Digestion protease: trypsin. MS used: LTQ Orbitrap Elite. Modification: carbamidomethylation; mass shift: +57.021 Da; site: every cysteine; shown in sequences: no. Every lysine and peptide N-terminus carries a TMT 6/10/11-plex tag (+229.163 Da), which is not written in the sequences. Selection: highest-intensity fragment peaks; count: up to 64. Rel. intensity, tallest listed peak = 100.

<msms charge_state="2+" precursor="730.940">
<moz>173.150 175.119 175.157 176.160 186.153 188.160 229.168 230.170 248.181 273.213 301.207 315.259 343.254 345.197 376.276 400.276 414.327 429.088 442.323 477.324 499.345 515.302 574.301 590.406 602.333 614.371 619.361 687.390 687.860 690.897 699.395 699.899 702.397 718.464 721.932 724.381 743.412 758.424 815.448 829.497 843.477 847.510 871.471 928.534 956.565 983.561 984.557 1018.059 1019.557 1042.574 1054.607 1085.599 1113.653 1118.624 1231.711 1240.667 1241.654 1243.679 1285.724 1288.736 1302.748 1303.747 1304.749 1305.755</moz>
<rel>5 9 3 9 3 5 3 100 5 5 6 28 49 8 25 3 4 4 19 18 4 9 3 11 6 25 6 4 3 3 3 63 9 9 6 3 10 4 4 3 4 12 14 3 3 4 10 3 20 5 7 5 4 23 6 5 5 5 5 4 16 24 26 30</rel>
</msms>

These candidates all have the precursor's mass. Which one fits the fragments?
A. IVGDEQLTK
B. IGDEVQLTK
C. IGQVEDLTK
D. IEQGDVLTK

The answer is A, IVGDEQLTK. Matched b and y fragment ions: 15 for A, 12 for B, 9 for C and 8 for D.

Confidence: secure
Annotation: 230.170: whole tag, 315.259: a1, 343.254: b1, 376.276: y1, 414.327: a2, 442.323: b2, 477.324: y2, 499.345: b3, 590.406: y3, 614.371: b4, 718.464: y4, 721.932: p-H2O^2, 743.412: b5, 829.497: y5-H2O, 843.477: a6, 847.510: y5, 871.471: b6, 956.565: a7, 984.557: b7, 1019.557: y7, 1085.599: b8, 1118.624: y8